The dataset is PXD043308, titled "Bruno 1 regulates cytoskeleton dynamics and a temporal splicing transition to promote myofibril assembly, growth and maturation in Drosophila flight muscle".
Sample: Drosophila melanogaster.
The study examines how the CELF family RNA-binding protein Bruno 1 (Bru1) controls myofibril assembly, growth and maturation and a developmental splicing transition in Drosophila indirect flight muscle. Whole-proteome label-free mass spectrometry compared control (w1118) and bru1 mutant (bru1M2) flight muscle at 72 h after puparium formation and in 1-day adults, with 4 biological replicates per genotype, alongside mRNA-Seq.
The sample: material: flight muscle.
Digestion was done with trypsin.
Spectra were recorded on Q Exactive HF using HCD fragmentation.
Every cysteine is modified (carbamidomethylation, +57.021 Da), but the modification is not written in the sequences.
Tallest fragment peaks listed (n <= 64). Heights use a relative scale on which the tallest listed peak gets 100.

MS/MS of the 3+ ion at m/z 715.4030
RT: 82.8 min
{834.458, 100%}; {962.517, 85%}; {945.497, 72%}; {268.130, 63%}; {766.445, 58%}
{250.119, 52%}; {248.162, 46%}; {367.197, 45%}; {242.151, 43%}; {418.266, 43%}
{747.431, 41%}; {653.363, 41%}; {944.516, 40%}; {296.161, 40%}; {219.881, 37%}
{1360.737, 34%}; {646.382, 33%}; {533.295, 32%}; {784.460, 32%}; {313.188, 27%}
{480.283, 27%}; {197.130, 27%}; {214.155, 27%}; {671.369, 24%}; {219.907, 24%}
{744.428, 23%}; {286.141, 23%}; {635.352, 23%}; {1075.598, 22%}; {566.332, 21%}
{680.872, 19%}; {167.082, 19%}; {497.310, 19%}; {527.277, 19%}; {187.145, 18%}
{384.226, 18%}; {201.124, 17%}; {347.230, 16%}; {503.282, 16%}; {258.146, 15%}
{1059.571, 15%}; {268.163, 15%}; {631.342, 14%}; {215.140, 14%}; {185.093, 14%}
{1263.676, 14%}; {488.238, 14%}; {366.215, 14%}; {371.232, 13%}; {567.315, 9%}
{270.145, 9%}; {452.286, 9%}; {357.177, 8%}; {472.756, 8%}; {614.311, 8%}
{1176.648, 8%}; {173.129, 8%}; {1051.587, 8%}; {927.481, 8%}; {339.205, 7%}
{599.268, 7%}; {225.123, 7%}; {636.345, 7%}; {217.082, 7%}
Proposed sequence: QLAALSSLPSTIQSTLDAVTK, 0.90
PTMs: none
Chemical formula: C93H162N24O33
Monoisotopic mass: 2143.1736 Da
Precursor error: +6.3 ppm
Matched intensity: 79%
Bond coverage: 17 of 20
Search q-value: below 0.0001
Order taken from the database: Q1-L2, T20-K21
Explained peaks:
{834.458, 100%} <y8>; {962.517, 85%} <y9>; {945.497, 72%} <y9-NH3>; {268.130, 63%} <internal PST-H2O>; {766.445, 58%} <b8-H2O>
{250.119, 52%} <unknown>; {248.162, 46%} <y2>; {367.197, 45%} <b4-NH3>; {242.151, 43%} <b2>; {418.266, 43%} <y4>
{747.431, 41%} <y7>; {653.363, 41%} <b7-H2O>; {944.516, 40%} <y9-H2O>; {296.161, 40%} <b3-NH3>; {219.881, 37%} <unknown>
{1360.737, 34%} <y13>; {646.382, 33%} <y6>; {533.295, 32%} <y5>; {784.460, 32%} <b8>; {313.188, 27%} <b3>
{480.283, 27%} <b5-NH3>; {197.130, 27%} <internal TI-H2O>; {214.155, 27%} <a2>; {671.369, 24%} <b7>; {219.907, 24%} <unknown>
{744.428, 23%} <unknown>; {286.141, 23%} <internal PST>; {635.352, 23%} <unknown>; {1075.598, 22%} <y10>; {566.332, 21%} <b6-H2O>
{680.872, 19%} <y13^2>; {167.082, 19%} <internal PS-H2O>; {497.310, 19%} <b5>; {527.277, 19%} <unknown>; {187.145, 18%} <internal TI-CO>
{384.226, 18%} <b4>; {201.124, 17%} <y4-NH3^2>; {347.230, 16%} <y3>; {503.282, 16%} <unknown>; {258.146, 15%} <y5-H2O^2>
{1059.571, 15%} <unknown>; {268.163, 15%} <unknown>; {631.342, 14%} <unknown>; {215.140, 14%} <internal TI>; {185.093, 14%} <internal PS>
{1263.676, 14%} <y12>; {488.238, 14%} <unknown>; {366.215, 14%} <b4-H2O>; {371.232, 13%} <unknown>; {567.315, 9%} <b6-NH3>
{270.145, 9%} <unknown>; {452.286, 9%} <unknown>; {357.177, 8%} <unknown>; {472.756, 8%} <y9-H2O^2>; {614.311, 8%} <unknown>
{1176.648, 8%} <y11>; {173.129, 8%} <unknown>; {1051.587, 8%} <b11-H2O>; {927.481, 8%} <unknown>; {339.205, 7%} <unknown>
{599.268, 7%} <unknown>; {225.123, 7%} <b2-NH3>; {636.345, 7%} <unknown>; {217.082, 7%} <unknown>